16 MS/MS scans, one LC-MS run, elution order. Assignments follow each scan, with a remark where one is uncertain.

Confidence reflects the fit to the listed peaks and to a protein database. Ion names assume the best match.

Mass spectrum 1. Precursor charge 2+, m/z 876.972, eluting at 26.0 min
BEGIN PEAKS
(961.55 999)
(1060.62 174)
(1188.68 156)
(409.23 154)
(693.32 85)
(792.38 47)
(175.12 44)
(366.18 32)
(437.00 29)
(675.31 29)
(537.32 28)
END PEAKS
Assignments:
ion	m/z
y1	175.12
y3	409.23
y4	537.32
y8	961.55
y9	1060.62
y10	1188.68
b7	693.32
b8	792.38
b7-H2O	675.31
Candidates, best first:
* VGGSTYQVPVEVKPHR: 90%
Chemical formula: C78H125N23O23; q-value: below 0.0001

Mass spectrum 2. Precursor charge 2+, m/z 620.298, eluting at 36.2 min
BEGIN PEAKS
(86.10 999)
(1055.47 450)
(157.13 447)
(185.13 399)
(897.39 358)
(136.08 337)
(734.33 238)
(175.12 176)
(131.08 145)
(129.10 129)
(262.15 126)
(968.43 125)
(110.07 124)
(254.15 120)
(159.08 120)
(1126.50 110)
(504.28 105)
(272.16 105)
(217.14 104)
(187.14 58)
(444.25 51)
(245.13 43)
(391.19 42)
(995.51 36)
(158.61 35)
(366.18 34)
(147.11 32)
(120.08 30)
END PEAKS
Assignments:
ion	m/z
y1	175.12
y2	262.15
y3	391.19
y4	504.28
y6	734.33
y7	897.39
y8	968.43
y9	1055.47
y10	1126.50
b2	185.13
b3	272.16
b3-H2O	254.15
a2	157.13
int. AS-CO	131.08
int. AS	159.08
imm L/I	86.10
imm Y	136.08
Candidates, best first:
* LASAYDDIESR: 99%
Chemical formula: C52H82N14O21; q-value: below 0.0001

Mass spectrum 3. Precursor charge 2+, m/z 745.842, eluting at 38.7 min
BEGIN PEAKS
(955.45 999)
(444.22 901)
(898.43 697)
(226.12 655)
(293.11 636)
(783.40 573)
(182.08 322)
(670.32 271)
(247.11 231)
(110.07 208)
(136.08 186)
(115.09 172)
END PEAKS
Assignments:
ion	m/z
y1	182.08
b4	444.22
b6	670.32
b7	783.40
b8	898.43
b9	955.45
y2-H2O	293.11
int. PQ	226.12
imm Y	136.08
Candidates, best first:
* RSAEPELDGPQEY: 99%
Chemical formula: C63H95N17O25; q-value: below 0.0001

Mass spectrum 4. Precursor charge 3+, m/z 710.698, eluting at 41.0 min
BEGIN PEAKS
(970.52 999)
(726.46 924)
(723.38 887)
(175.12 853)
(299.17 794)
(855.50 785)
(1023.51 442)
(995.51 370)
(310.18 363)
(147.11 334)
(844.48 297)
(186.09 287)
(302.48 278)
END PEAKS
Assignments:
ion	m/z
y1	175.12
y6	726.46
y7	855.50
y8	970.52
b7	723.38
b10	1023.51
Candidates, best first:
* PRSPLGDTQAHDEPLLVER: 90%
Chemical formula: C91H148N28O31; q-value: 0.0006

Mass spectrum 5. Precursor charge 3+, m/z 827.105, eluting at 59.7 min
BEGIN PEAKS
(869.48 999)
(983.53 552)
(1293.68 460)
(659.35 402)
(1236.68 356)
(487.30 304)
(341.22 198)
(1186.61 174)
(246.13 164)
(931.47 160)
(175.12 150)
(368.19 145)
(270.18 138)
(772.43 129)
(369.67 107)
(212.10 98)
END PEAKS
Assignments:
ion	m/z
y1	175.12
y5	487.30
y7	659.35
y8	772.43
y9	869.48
y10	983.53
y13	1236.68
y14	1293.68
b9	931.47
b12	1186.61
a2	246.13
int. NP	212.10
int. PGVN	368.19
Candidates, best first:
* C(cam)LHALAGHALAAGPGVNPIGDAALGR: 90%
Chemical formula: C107H175N35O31S; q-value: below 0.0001

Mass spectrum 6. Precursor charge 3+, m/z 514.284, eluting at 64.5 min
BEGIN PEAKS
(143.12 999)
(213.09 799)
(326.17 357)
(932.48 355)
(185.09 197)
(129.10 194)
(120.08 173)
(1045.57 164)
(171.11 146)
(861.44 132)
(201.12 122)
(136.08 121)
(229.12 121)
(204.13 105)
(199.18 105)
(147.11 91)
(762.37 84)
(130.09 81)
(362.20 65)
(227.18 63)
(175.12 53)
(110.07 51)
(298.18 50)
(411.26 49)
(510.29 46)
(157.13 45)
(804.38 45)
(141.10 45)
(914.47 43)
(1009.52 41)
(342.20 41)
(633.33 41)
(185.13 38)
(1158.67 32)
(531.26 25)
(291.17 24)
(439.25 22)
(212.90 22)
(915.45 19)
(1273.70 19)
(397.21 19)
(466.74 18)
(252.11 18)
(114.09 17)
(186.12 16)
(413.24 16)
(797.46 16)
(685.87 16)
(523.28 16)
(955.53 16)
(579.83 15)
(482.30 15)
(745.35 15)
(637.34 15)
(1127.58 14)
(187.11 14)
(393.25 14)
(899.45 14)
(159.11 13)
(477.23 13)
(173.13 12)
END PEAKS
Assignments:
ion	m/z
y1	147.11
y2	204.13
y3	291.17
y4	362.20
y5	477.23
y6	633.33
y7	762.37
y8	861.44
y9	932.48
y9++	466.74
y10	1045.57
y10++	523.28
y11++	579.83
y12++	637.34
y13++	685.87
b2	171.11
y1-H2O	129.10
y1-NH3	130.09
y2-H2O	186.12
y2-NH3	187.11
y7-NH3	745.35
y9-H2O	914.47
y9-NH3	915.45
a2	143.12
int. IA-CO	157.13
int. PD-CO	185.09
int. IA	185.13
int. II-CO	199.18
int. DI-CO	201.12
int. PD	213.09
int. II	227.18
int. DI	229.12
int. IPD	326.17
int. DII	342.20
int. DIIA	413.24
int. IPDI	439.25
int. PDIIA	510.29
Candidates, best first:
* GIPDIIAVERDASGK: 99%
Chemical formula: C66H113N19O23; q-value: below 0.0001

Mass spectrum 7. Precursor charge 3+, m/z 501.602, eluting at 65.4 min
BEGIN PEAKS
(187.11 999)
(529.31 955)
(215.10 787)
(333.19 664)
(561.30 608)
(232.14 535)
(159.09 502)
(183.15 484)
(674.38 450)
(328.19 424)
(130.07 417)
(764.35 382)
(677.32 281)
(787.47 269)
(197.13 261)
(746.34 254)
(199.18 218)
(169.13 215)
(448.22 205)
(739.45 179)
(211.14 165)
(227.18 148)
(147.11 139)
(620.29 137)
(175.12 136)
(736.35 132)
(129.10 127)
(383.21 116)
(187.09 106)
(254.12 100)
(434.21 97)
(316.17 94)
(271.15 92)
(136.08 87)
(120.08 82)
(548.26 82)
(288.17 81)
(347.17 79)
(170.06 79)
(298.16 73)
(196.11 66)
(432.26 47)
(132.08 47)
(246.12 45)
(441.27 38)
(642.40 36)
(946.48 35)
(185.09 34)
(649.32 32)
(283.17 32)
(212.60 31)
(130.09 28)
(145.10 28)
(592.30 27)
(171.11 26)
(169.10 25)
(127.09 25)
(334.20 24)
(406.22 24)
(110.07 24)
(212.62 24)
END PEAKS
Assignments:
ion	m/z
y1	147.11
y2	333.19
y3	432.26
y4	529.31
y5	642.40
y6	739.45
b2	271.15
b3	434.21
b4	620.29
b5	677.32
b6	764.35
y1-H2O	129.10
y1-NH3	130.09
y2-NH3	316.17
b2-NH3	254.12
b6-H2O	746.34
a3	406.22
a4	592.30
a6	736.35
int. PVW	383.21
imm Y	136.08
imm W	159.09
Candidates, best first:
* NRYWGSPIPVWK: 99%
Chemical formula: C73H103N19O16; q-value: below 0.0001

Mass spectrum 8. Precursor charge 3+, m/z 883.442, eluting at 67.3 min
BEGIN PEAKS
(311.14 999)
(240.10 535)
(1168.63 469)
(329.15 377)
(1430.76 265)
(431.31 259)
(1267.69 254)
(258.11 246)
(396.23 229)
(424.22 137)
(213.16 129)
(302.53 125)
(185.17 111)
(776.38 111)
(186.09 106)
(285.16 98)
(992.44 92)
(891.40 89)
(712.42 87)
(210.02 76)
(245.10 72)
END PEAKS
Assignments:
ion	m/z
y3	431.31
y10	1168.63
y11	1267.69
y12	1430.76
b2	258.11
b3	329.15
b2-H2O	240.10
b3-H2O	311.14
b4-H2O	424.22
int. IV-CO	185.17
int. IV	213.16
Candidates, best first:
* EQAIVNGDIDYYVGTYSITDKRK: 90%
Chemical formula: C117H182N30O40; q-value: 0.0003

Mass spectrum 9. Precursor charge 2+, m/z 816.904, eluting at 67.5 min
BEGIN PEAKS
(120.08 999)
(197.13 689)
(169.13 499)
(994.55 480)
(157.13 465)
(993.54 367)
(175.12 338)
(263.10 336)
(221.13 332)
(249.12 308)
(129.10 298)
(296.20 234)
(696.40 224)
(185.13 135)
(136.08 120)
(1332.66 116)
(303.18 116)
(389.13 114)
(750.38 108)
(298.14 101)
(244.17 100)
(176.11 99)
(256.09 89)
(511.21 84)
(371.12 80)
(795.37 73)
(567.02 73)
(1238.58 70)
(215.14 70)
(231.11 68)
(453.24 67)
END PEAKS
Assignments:
ion	m/z
y2	244.17
y6	696.40
y9	993.54
b2	249.12
b4	511.21
y1-H2O	129.10
b2-H2O	231.11
a2	221.13
int. PEA	298.14
int. PQLN	453.24
imm F	120.08
Candidates, best first:
* FTFDEPEAPQLNPK: 90%
Chemical formula: C75H109N17O24; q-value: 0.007

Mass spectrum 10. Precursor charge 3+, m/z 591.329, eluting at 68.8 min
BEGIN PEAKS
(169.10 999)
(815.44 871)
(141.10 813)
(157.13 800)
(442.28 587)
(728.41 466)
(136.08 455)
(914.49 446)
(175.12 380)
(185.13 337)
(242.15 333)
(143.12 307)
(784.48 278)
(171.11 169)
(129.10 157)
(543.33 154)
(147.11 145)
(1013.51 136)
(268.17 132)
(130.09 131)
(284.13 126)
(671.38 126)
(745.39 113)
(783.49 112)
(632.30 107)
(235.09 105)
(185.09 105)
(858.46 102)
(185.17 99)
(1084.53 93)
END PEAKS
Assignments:
ion	m/z
y1	175.12
y4	442.28
y5	543.33
y6	671.38
y7	728.41
y8	815.44
y9	914.49
b2	185.13
b3	242.15
b7	632.30
b8	745.39
b9	858.46
a2	157.13
int. PA-CO	141.10
int. LG-CO	143.12
int. PA	169.10
int. LG	171.11
int. PAV	268.17
Candidates, best first:
* ALGMTTGIIVSGQTPAVR: 99%
Chemical formula: C76H134N22O24S; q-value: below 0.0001

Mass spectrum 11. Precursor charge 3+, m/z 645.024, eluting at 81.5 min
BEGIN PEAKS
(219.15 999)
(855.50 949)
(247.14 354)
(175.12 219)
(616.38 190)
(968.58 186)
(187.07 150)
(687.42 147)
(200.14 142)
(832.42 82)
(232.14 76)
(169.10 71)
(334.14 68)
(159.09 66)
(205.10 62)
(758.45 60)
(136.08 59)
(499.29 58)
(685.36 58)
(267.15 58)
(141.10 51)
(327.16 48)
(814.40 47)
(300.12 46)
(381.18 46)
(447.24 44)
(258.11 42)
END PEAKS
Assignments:
ion	m/z
y1	175.12
y2	232.14
y6	616.38
y7	687.42
y8	758.45
y9	855.50
y10	968.58
b2	247.14
a2	219.15
int. PA-CO	141.10
int. PA	169.10
int. GE	187.07
int. AK	200.14
int. FG	205.10
int. GEA	258.11
int. PAAS	327.16
int. FGE	334.14
Candidates, best first:
* VFFGEGEAKLPAASAILGR: 90%
Chemical formula: C89H141N23O25; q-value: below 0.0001

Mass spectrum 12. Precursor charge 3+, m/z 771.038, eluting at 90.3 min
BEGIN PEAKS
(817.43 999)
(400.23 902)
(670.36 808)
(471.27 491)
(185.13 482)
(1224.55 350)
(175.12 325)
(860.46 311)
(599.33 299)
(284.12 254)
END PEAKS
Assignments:
ion	m/z
y1	175.12
y3	400.23
y4	471.27
y5	599.33
y6	670.36
y7	817.43
y10	1224.55
b2	185.13
Candidates, best first:
* ALLSGMTDAQVDEYFAQAPQR: 90%
Chemical formula: C100H155N27O34S; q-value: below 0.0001

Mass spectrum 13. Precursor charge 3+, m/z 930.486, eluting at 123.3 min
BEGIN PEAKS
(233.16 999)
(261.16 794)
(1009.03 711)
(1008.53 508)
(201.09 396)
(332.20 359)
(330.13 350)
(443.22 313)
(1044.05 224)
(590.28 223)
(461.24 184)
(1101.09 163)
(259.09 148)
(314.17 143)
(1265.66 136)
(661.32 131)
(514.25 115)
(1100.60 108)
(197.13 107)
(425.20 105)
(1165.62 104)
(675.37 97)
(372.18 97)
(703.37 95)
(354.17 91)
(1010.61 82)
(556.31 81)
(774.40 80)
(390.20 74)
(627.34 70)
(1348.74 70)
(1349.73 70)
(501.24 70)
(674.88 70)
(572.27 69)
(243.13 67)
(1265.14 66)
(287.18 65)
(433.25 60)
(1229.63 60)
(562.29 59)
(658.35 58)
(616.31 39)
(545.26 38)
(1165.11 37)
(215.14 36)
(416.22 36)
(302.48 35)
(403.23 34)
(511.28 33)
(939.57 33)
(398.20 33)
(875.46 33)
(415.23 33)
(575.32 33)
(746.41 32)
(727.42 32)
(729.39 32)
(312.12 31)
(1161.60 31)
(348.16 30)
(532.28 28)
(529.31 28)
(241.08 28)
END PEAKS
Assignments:
ion	m/z
y12	1348.74
y12++	674.88
y19++	1008.53
y20++	1044.05
y21++	1100.60
y22++	1165.11
y23++	1229.63
y24++	1265.14
b2	261.16
b3	332.20
b4	461.24
b5	590.28
b6	703.37
b7	774.40
y10-NH3	1161.60
b5-H2O	572.27
a2	233.16
a4	433.25
a5	562.29
a6	675.37
a7	746.41
int. PV	197.13
int. AE	201.09
int. EL-CO	215.14
int. EE-H2O	241.08
int. EL	243.13
int. EE	259.09
int. AEE-H2O	312.12
int. LAE	314.17
int. AEE	330.13
int. LAEE	443.22
y19++ 13C	1009.03
y21++ 13C	1101.09
y24++ 13C	1265.66
y12 13C	1349.73
Candidates, best first:
* FLAEELAPVAGEVDAVGRELYALNSR: 90%
Chemical formula: C124H197N33O40; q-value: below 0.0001

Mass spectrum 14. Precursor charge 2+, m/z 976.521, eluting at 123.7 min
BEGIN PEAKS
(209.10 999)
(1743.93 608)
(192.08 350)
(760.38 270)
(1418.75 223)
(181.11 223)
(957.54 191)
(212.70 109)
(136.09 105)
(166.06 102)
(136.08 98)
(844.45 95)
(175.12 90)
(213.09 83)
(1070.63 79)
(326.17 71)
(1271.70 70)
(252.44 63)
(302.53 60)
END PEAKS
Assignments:
ion	m/z
y1	175.12
y7	844.45
y8	957.54
y9	1070.63
y11	1271.70
y12	1418.75
y15	1743.93
b2	209.10
a2	181.11
int. PD	213.09
int. PDI	326.17
Candidates, best first:
* AHPDIFNSLLQILEEGR: 90%
Chemical formula: C87H138N24O27; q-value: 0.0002

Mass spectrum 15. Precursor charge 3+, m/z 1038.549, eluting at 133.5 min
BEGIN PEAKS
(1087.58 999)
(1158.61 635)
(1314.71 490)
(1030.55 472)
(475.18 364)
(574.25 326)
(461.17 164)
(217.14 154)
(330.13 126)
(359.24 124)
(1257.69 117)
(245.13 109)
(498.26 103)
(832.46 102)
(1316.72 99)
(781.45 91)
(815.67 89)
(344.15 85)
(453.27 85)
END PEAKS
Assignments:
ion	m/z
y3	359.24
y8	832.46
y10	1030.55
y11	1087.58
y12	1158.61
y13	1257.69
y14	1314.71
Candidates, best first:
* M(ox)ITDVPILESLQSVGSIGVAGPTSLASDALR: 60%

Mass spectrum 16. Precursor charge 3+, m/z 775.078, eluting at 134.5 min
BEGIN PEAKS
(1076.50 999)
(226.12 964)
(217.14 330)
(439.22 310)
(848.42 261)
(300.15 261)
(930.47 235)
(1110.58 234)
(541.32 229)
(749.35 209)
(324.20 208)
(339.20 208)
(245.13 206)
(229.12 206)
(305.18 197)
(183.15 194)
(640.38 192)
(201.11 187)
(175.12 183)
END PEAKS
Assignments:
ion	m/z
y1	175.12
y7	749.35
y8	848.42
y10	1076.50
b3	324.20
b4	439.22
Candidates, best first:
* (pyro)-QVLDLGAQNLIVPMVSSAEEAR: 90%
Chemical formula: C100H167N27O34S; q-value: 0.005

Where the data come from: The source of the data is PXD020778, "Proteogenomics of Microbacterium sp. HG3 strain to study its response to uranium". In terms of species, the sample is from Microbacterium sp. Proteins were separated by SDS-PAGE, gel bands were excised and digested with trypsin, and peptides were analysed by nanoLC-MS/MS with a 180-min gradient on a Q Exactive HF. Conditions of this sample: strain: HG3. Digestion: trypsin. The instrument in this experiment was Q Exactive HF.